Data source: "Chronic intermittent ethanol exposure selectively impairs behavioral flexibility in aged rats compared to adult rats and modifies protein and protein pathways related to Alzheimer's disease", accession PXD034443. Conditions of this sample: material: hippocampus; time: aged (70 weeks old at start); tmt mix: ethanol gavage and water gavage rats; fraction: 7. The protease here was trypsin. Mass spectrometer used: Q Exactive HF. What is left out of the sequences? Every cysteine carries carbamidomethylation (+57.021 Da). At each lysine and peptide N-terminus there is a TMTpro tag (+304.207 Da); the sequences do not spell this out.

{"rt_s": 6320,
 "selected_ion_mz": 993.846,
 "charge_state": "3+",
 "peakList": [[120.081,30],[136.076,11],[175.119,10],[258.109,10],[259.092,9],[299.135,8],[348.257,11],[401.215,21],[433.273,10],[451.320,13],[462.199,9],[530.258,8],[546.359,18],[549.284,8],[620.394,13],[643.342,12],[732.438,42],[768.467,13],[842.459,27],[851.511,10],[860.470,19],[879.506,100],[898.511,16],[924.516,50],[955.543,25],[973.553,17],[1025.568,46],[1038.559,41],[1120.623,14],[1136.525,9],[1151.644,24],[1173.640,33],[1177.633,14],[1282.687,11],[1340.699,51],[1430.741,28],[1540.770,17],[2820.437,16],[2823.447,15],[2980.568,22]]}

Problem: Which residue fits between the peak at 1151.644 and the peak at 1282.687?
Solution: They sit 131.043 apart, and that matches methionine (M) (residue mass 131.040).

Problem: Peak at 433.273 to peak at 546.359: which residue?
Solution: Gap 113.086: leucine or isoleucine (L/I), residue mass 113.084.

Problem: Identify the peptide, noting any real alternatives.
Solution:
1. QLWFPSNYVEEMINPAILEPER	99%

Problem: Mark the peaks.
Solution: [(175.119, "y1"), (401.215, "y3"), (530.258, "y4"), (643.342, "y5"), (924.516, "y8"), (1038.559, "y9"), (1151.644, "y10"), (1282.687, "y11"), (1540.770, "y13"), (433.273, "b1"), (546.359, "b2"), (732.438, "b3"), (879.506, "b4"), (1177.633, "b7"), (1340.699, "b8"), (851.511, "a4"), (259.092, "internal EE"), (299.135, "internal PSN"), (462.199, "internal PSNY"), (120.081, "Imm-F"), (136.076, "Imm-Y")]